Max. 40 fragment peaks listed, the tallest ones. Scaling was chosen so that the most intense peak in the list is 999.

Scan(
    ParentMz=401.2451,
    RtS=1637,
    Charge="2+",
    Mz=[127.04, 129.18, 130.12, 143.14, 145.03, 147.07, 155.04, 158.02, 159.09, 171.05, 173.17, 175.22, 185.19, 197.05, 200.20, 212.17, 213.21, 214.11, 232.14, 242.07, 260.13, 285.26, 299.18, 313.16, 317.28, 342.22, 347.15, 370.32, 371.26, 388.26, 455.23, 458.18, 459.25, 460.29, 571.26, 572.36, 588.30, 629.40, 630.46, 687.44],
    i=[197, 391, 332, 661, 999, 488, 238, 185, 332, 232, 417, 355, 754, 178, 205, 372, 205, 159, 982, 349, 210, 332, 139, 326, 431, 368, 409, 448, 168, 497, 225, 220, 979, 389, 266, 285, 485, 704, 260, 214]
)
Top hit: ATGIAAGIK 99%
Calculated monoisotopic mass: 800.4756 Da
Matched intensity: 39%
Bond coverage: 7 of 8
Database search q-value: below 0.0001
Protein match: Arginine biosynthesis bifunctional protein ArgJ (argJ, A0QYT1)
Organism: Mycolicibacterium smegmatis
Measured neutral mass: 800.476 Da
Order taken from the database: A1-T2
Explained peaks: y_1 +K at 147.07; y_2 +I at 260.13; y_3 +G at 317.28; y_4 +A at 388.26; y_5 +A at 459.25; y_6 +I at 572.36; y_7 +G at 629.40; b_2 +AT at 173.17; y_3-H2O at 299.18; b_2-H2O at 155.04; a_2 at 145.03; y_5 isotope at 460.29; y_7 isotope at 630.46

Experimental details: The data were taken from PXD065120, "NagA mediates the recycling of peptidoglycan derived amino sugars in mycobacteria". Taxon: Mycolicibacterium smegmatis. Recorded for this sample: material: whole cells; medium: Middlebrook 7H9; time: mid-exponential phase (OD600 0.8); genotype: nagA deletion mutant. Digestion: trypsin. For these measurements the instrument was Orbitrap Fusion. Fragment tolerance: 0.5 m/z.